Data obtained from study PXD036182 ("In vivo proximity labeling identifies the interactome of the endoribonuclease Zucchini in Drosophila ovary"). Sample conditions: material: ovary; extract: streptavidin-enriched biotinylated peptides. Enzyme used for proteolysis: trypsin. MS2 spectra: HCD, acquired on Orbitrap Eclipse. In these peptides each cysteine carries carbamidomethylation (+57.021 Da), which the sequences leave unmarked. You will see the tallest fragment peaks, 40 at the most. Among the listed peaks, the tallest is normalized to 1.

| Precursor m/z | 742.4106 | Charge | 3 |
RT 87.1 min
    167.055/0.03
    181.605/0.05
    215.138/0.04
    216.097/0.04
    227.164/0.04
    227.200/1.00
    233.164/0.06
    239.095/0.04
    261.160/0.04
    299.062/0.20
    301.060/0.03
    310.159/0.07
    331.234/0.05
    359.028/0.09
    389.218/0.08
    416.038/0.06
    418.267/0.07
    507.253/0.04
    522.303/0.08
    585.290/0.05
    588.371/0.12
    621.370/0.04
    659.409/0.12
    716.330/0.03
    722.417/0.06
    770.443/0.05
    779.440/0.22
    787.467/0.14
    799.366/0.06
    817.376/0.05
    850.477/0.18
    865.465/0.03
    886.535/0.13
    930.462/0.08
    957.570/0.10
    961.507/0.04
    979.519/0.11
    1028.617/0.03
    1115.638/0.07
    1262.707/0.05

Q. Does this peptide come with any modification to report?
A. No, none.

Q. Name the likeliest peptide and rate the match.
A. LFQLSSTSVFSAAVQAGLSALK, confident

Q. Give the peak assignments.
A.
ion	m/z
y8	787.47
y9	886.54
y7	659.41
y6	588.37
y10	957.57
b3	389.22
y4	418.27
y12	1115.64
a2	233.16
y8-NH3	770.44
y3	331.23
y13	1262.71
b2	261.16
y11	1028.62

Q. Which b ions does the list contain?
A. b2 and b3.

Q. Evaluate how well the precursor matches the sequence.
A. The computed m/z is 742.4107; the error is therefore -0.2 ppm.